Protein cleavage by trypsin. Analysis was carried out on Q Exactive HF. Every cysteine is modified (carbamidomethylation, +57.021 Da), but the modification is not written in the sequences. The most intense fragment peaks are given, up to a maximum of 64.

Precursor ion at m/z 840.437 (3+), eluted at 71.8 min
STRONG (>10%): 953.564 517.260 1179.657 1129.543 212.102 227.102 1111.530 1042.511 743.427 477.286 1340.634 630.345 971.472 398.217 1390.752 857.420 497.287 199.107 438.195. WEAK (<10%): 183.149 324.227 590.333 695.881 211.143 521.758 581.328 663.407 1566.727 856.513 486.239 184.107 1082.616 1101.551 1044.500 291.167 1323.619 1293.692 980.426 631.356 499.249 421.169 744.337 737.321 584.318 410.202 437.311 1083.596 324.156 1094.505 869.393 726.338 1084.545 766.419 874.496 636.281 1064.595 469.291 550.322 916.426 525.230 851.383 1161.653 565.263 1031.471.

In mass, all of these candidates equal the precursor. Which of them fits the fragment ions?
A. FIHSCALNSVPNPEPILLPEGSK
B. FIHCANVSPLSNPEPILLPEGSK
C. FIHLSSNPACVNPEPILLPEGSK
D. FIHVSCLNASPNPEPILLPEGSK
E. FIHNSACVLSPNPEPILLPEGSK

The answer is FIHVSCLNASPNPEPILLPEGSK, option D.

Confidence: 99%
Labelled peaks:
| m/z | ion |
|---|---|
| 183.149 | int(PI-CO) |
| 184.107 | int(PN-CO) |
| 199.107 | int(PE-CO) |
| 211.143 | int(PI) |
| 212.102 | int(PN) |
| 227.102 | int(PE) |
| 291.167 | y3 |
| 324.156 | int(PEP) |
| 324.227 | int(PIL) |
| 398.217 | b3 |
| 437.311 | int(PILL) |
| 438.195 | int(PNPE) |
| 469.291 | a4 |
| 477.286 | y9^2+ |
| 486.239 | b8^2+ |
| 497.287 | b4 |
| 499.249 | y5-H2O |
| 517.260 | y5 |
| 521.758 | b9^2+ |
| 550.322 | int(PEPIL) |
| 581.328 | y11-H2O^2+ |
| 584.318 | b5 |
| 590.333 | y11^2+ |
| 630.345 | y6 |
| 663.407 | int(PEPILL) |
| 695.881 | y13^2+ |
| 726.338 | b6-H2O |
| 743.427 | y7 |
| 856.513 | y8 |
| 953.564 | y9 |
| 971.472 | b8 |
| 1042.511 | b9 |
| 1064.595 | y10-H2O |
| 1082.616 | y10 |
| 1101.551 | a10 |
| 1111.530 | b10-H2O |
| 1129.543 | b10 |
| 1161.653 | y11-H2O |
| 1179.657 | y11 |
| 1293.692 | y12 |
| 1323.619 | b12-NH3 |
| 1340.634 | b12 |
| 1390.752 | y13 |
| 1566.727 | b14 |